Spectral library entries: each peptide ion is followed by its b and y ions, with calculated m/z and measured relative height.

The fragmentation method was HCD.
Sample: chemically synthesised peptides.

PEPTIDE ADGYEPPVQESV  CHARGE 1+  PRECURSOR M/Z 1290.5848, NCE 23
• 633.2515: 2.0 b6
• 658.3406: 2.0 y6
• 755.3934: 100.0 y7
• 829.3727: 14.0 b8
• 884.4360: 6.0 y8
• 957.4312: 13.0 b9
• 1086.4739: 13.0 b10
• 1104.5208: 2.0 y10
• 1173.5059: 5.0 b11

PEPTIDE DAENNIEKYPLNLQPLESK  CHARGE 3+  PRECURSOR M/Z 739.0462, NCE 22
• 147.1128: 2.0 y1
• 187.0713: 20.0 b2
• 234.1448: 16.0 y2
• 287.1658: 2.0 y5++
• 316.1139: 15.0 b3
• 363.1874: 6.0 y3
• 407.7371: 5.0 y7++
• 430.1569: 8.0 b4
• 457.7143: 3.0 b8++
• 464.7585: 6.0 y8++
• 476.2715: 2.0 y4
• 539.2460: 9.0 b9++
• 544.1998: 17.0 b5
• 569.8270: 55.0 y10++
• 573.3243: 100.0 y5
• 587.7724: 14.0 b10++
• 644.3144: 8.0 b11++
• 651.3586: 9.0 y11++
• 657.2839: 23.0 b6
• 701.3828: 38.0 y6
• 715.4061: 17.0 y12++
• 757.8779: 23.0 b13++
• 779.9274: 76.0 y13++
• 786.3264: 9.0 b7
• 814.4669: 28.0 y7
• 821.9072: 11.0 b14++
• 836.4694: 35.0 y14++
• 893.4909: 33.0 y15++
• 914.4214: 14.0 b8
• 926.9756: 1.0 b16++
• 928.5098: 55.0 y8
• 950.5124: 39.0 y16++
• 991.4969: 2.0 b17++
• 1015.0337: 12.0 y17++
• 1041.5939: 13.0 y9
• 1077.4847: 40.0 b9
• 1138.6466: 30.0 y10
• 1287.6216: 7.0 b11
• 1301.7100: 3.0 y11
• 1401.6644: 3.0 b12
• 1514.7485: 2.0 b13
• 1642.8071: 1.0 b14

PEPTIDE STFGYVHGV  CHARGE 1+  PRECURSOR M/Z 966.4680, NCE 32
• 189.0870: 1.0 b2
• 312.1666: 100.0 y3
• 336.1554: 1.0 b3
• 393.1768: 12.0 b4
• 411.2350: 16.0 y4
• 556.2402: 14.0 b5
• 574.2984: 3.0 y5
• 631.3198: 6.0 y6
• 655.3086: 7.0 b6
• 778.3882: 4.0 y7
• 792.3675: 16.0 b7
• 849.3890: 10.0 b8

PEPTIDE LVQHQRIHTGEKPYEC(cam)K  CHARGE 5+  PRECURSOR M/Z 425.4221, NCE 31
• 147.1128: 37.0 y1
• 213.1598: 12.0 b2
• 307.1435: 81.0 y2
• 348.6547: 77.0 y5++
• 381.7221: 5.0 b6++
• 412.7022: 9.0 y6++
• 416.8608: 3.0 y10+++
• 436.1860: 25.0 y3
• 505.7342: 13.0 y8++
• 506.5892: 8.0 y12+++
• 549.2753: 34.0 y13+++
• 556.2581: 19.0 y9++
• 585.8282: 3.0 b10++
• 594.9617: 89.0 y14+++
• 624.7875: 4.0 y10++
• 637.6478: 5.0 y15+++
• 650.3495: 6.0 b11++
• 681.3295: 3.0 y11++
• 696.3021: 100.0 y5
• 762.4370: 4.0 b6
• 823.4094: 7.0 y13++
• 824.3971: 10.0 y6
• 1010.4612: 4.0 y8

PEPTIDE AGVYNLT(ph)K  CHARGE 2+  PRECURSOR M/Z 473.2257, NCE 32
• 129.0659: 31.0 b2
• 147.1128: 17.0 y1
• 228.1343: 36.0 b3
• 328.1268: 8.0 y2
• 391.1976: 7.0 b4
• 555.2538: 40.0 y4
• 618.3246: 2.0 b6
• 718.3171: 100.0 y5
• 817.3856: 17.0 y6
• 874.4070: 24.0 y7

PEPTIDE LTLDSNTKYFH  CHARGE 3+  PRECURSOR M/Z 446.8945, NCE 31
• 156.0768: 100.0 y1
• 215.1390: 29.0 b2
• 303.1452: 11.0 y2
• 405.2007: 3.0 y6++
• 448.7167: 26.0 y7++
• 466.2085: 14.0 y3
• 506.2302: 37.0 y8++
• 562.7722: 34.0 y9++
• 594.3035: 10.0 y4
• 613.2960: 18.0 y10++
• 695.3511: 10.0 y5
• 809.3940: 5.0 y6
• 896.4261: 11.0 y7
• 1011.4531: 20.0 y8

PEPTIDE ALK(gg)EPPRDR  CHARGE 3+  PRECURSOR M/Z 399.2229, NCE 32
• 175.1190: 22.0 y1
• 185.1284: 5.0 b2
• 320.6799: 100.0 y5++
• 385.2012: 23.0 y6++
• 427.2664: 4.0 b3
• 506.2701: 52.0 y7++
• 543.2997: 4.0 y4
• 562.8122: 18.0 y8++
• 640.3525: 15.0 y5